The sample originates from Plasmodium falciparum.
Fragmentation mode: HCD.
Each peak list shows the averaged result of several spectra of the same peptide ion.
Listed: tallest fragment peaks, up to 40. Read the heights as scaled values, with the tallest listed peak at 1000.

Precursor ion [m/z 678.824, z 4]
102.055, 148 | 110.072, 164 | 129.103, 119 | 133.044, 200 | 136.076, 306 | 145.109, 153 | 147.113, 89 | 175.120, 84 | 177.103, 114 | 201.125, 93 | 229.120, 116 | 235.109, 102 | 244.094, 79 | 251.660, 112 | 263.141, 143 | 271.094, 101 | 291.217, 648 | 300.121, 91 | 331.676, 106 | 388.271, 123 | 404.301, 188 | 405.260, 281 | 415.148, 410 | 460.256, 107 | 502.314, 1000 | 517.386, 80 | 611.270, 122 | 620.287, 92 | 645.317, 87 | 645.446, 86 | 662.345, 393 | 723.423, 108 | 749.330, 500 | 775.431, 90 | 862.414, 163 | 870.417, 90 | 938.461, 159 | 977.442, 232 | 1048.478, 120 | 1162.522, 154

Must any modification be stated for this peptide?
Yes. On the peptide: an iTRAQ 4-plex tag on the N-terminus, carbamidomethylation on C4, carbamidomethylation on C18 and an iTRAQ 4-plex tag on K21.

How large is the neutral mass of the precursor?
2711.267 Da; that is (m/z − 1.00728) times 4.

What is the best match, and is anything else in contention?
[+144.1021]-EVSC[+57.0215]EIDANPSDDITFIC[+57.0215]PNK[+144.1021] 99%

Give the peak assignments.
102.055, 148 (imm. E) | 110.072, 164 (none) | 129.103, 119 (none) | 133.044, 200 (imm. C(cam)) | 136.076, 306 (none) | 145.109, 153 (tag ion) | 147.113, 89 (none) | 175.120, 84 (none) | 177.103, 114 (none) | 201.125, 93 (ID-CO internal) | 229.120, 116 (ID internal) | 235.109, 102 (none) | 244.094, 79 (none) | 251.660, 112 (y3++) | 263.141, 143 (none) | 271.094, 101 (none) | 291.217, 648 (y1) | 300.121, 91 (PSD internal) | 331.676, 106 (y4++) | 388.271, 123 (none) | 404.301, 188 (none) | 405.260, 281 (y2) | 415.148, 410 (PSDD internal) | 460.256, 107 (b3) | 502.314, 1000 (y3) | 517.386, 80 (none) | 611.270, 122 (none) | 620.287, 92 (b4) | 645.317, 87 (y4-NH3) | 645.446, 86 (none) | 662.345, 393 (y4) | 723.423, 108 (none) | 749.330, 500 (b5) | 775.431, 90 (y5) | 862.414, 163 (b6) | 870.417, 90 (none) | 938.461, 159 (none) | 977.442, 232 (b7) | 1048.478, 120 (b8) | 1162.522, 154 (b9)

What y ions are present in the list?
y1, y2, y3, y4 and y5.

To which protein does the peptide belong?
Merozoite surface protein P41 (PF41, Q8I1Y0), residues 39 to 59.